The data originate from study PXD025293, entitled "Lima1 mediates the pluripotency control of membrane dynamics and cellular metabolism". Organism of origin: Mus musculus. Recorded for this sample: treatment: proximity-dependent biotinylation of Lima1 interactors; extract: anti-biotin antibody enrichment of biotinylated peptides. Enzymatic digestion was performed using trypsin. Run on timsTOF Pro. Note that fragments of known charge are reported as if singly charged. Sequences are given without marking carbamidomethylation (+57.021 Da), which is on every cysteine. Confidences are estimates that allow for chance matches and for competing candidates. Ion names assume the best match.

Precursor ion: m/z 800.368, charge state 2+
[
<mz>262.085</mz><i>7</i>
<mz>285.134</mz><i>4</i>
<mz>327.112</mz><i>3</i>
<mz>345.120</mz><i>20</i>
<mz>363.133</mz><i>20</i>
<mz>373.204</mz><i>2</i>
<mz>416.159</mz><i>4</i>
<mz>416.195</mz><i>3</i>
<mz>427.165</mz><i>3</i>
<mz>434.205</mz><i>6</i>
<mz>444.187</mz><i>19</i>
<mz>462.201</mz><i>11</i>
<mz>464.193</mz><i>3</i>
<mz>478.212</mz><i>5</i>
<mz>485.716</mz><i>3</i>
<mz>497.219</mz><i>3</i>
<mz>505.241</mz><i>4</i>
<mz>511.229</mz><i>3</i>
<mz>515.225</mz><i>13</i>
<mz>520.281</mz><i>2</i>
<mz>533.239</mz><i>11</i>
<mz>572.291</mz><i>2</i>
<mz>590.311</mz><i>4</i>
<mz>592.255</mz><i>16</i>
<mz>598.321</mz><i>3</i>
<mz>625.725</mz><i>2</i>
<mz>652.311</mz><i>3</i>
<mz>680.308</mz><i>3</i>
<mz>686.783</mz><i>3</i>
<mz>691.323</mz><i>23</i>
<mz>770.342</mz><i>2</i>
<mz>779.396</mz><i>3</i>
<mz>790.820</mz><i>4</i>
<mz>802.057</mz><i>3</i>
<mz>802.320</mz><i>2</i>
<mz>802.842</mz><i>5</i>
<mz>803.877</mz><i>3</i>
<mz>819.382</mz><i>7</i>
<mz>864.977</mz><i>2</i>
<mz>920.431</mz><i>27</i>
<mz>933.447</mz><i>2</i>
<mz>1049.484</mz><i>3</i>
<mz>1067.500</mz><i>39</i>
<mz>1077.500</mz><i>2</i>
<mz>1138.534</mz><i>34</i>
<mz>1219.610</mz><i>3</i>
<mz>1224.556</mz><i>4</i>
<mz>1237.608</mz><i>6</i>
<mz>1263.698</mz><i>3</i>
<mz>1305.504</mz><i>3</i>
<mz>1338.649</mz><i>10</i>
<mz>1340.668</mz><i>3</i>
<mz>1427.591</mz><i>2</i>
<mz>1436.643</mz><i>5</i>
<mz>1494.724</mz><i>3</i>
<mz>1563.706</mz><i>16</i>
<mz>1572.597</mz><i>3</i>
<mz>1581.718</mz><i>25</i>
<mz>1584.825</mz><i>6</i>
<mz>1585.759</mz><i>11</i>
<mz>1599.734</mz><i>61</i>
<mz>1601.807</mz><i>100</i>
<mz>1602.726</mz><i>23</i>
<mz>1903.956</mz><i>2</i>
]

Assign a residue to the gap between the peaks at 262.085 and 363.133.
The interval measures 101.048 and matches threonine (T), residue mass 101.048.

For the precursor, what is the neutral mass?
1598.721 Da [(m/z − 1.00728) × 2].

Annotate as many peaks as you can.
262.085 b2, 345.120 b3-H2O, 363.133 b3, 434.205 a4, 444.187 b4-H2O, 462.201 b4, 478.212 y4, 505.241 a5, 515.225 b5-H2O, 533.239 b5, 592.255 y5, 652.311 a6, 680.308 b6, 691.323 y6, 819.382 y7, 920.431 y8, 1049.484 y9-H2O, 1067.500 y9, 1138.534 y10, 1237.608 y11, 1338.649 y12, 1599.734 precursor

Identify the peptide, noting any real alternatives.
CTTVAFTQVNSEDK
How sure: 0.99
Other candidates: none in contention

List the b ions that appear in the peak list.
b2, b3, b4, b5 and b6.

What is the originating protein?
Large ribosomal subunit protein eL8 (Rpl7a, P12970), residues 199 to 212.

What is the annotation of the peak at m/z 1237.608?
The peak at m/z 1237.608 is the ion y11, which here means the last 11 residues (VAFTQVNSEDK), charge 1+.

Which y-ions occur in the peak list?
y4, y5, y6, y7, y8, y9, y10, y11 and y12.